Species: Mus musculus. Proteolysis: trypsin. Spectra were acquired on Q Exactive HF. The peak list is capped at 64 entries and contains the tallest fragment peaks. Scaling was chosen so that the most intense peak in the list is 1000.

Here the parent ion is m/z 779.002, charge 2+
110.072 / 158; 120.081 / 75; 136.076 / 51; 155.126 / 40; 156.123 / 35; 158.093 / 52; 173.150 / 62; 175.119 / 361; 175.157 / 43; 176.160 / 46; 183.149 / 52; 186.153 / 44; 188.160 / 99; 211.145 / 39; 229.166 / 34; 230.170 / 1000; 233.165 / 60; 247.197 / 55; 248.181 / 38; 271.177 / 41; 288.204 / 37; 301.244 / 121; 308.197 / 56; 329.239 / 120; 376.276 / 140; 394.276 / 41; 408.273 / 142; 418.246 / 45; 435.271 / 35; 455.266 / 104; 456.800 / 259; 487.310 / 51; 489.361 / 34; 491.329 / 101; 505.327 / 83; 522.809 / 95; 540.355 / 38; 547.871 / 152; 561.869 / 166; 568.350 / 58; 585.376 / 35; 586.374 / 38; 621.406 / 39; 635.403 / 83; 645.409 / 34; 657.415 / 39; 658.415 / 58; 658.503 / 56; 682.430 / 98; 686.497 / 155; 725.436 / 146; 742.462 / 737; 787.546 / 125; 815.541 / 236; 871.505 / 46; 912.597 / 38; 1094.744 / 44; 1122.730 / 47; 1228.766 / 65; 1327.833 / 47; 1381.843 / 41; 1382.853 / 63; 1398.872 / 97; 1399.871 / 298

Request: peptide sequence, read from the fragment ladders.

In neutral form, the 2+ precursor at m/z 779.002 has a mass of 1555.989 Da.

y-ion series, C-terminus onward, starting at 19.018 (water plus a proton):
y1 175.119: +156.101 = R
y2 288.204: +113.085 = L/I
y3 435.271: +147.067 = F
y5 645.409: +210.138 = possibly L/I + P
y6 742.462: +97.053 = P
y7 871.505: +129.043 = E
y8 1228.766: +357.261 = K(+229.16)
From: last y ion; to: whole peptide (MH+); difference: 328.23 = V with the terminal +229.16

Reading the b ions from the N-terminus, with a proton (1.007) as the start:
b1 329.239: +328.232 = V with the terminal +229.16
b2 686.497: +357.258 = K(+229.16)
b3 815.541: +129.044 = E
b4 912.597: +97.056 = P
b6 1122.730: +210.133 = possibly L/I + P
Last b ion to whole peptide (MH+, less water): 416.26 = a stretch of undetermined residues

That gives [TMT6plex]-VK[TMT6plex]EP<210.133>FLR; these steps do not settle the rest. Each L may be isoleucine.

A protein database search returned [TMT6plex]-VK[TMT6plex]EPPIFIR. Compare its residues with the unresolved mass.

210.133: PI, 210.137 by calculation
Total: 1555.986 Da calculated, 1555.989 Da from the precursor.

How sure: 0.99
What each peak is: 175.119 y1, 288.204 y2, 435.271 y3, 645.409 y5, 742.462 y6, 871.505 y7, 1228.766 y8, 329.239 b1, 686.497 b2, 815.541 b3, 912.597 b4, 456.800 b4++, 505.327 b5++, 1122.730 b6, 561.869 b6++, 635.403 b7++, 158.093 y1-NH3, 271.177 y2-NH3, 418.246 y3-NH3, 725.436 y6-NH3, 301.244 a1, 658.503 a2, 787.546 a3, 183.149 PI-CO internal, 211.145 PI internal, 308.197 PPI internal, 455.266 PPIF internal, 487.310 K[TMT6plex]E internal, 568.350 PPIFI internal, 120.081 immonium F, 230.170 tag ion